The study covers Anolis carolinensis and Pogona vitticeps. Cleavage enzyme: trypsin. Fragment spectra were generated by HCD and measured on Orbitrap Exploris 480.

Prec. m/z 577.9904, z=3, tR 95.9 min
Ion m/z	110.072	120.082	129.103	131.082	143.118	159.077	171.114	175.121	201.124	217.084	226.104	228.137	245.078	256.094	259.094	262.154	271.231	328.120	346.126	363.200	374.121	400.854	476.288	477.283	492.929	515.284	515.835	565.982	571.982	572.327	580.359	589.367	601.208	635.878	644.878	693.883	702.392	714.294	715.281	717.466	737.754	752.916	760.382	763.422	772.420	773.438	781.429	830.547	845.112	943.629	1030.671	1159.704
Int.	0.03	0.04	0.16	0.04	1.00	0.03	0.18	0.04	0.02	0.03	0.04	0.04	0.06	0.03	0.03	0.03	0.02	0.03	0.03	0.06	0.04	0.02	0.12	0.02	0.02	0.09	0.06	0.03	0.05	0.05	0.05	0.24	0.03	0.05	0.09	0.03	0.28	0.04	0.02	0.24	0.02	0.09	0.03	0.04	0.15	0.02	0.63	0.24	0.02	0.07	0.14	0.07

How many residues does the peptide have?
A total of 16 residues.

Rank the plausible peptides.
GLGTDEESILKILTSR
Chance of being right: 0.99

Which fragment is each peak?
int(GT-28) = 131.08, a2 = 143.12, int(GT) = 159.08, b2 = 171.11, y1 = 175.12, int(SI) = 201.12, int(TD) = 217.08, b3 = 228.14, int(DE) = 245.08, int(EE) = 259.09, y2 = 262.15, int(TDE) = 346.13, y3 = 363.20, int(DEE) = 374.12, y4 = 476.29, y9^2 = 515.84, precursor-18^3 = 571.98, y10^2 = 580.36, y5 = 589.37, y11-18^2 = 635.88, y11^2 = 644.88, y12-17^2 = 693.88, y12^2 = 702.39, y6 = 717.47, y13^2 = 752.92, y14-18^2 = 772.42, y14^2 = 781.43, y7 = 830.55, y8 = 943.63, y9 = 1030.67, y10 = 1159.70